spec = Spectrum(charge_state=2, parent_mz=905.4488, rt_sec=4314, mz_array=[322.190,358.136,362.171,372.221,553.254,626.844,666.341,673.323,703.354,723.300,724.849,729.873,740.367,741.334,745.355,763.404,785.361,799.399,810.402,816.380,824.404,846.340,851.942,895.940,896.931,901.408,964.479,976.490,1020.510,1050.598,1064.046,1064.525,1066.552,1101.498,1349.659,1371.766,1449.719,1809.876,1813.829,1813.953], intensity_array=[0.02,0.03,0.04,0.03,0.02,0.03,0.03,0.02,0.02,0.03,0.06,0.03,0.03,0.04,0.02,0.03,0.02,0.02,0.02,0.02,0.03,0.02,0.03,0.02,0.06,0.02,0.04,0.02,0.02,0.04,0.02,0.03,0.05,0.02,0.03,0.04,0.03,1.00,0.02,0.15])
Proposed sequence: DVFVHFTAIQSNEFR 0.90
PTMs: none
Elemental formula: C83H120N22O24
Monoisotopic mass: 1808.8846 Da
Error: -0.8 ppm
Protein's organism: Escherichia coli
Observed mass: 1808.883 Da
Order not shown by the fragments: D1-F3, H5-F6, A8-E13, F14-R15
Interpreted peaks:
322.190,y2
362.171,b3
666.341,y11-H2O++
745.355,b6
896.931,precursor-NH3++
964.479,y8
1349.659,y11

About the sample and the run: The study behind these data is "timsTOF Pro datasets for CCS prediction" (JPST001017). Species: Escherichia coli. Sample details: run type: fraction series; extract: tryptic digest, SCX StageTip fractionation; fraction: SCX fraction 1. For digestion, trypsin was used. The peptides were measured on timsTOF Pro.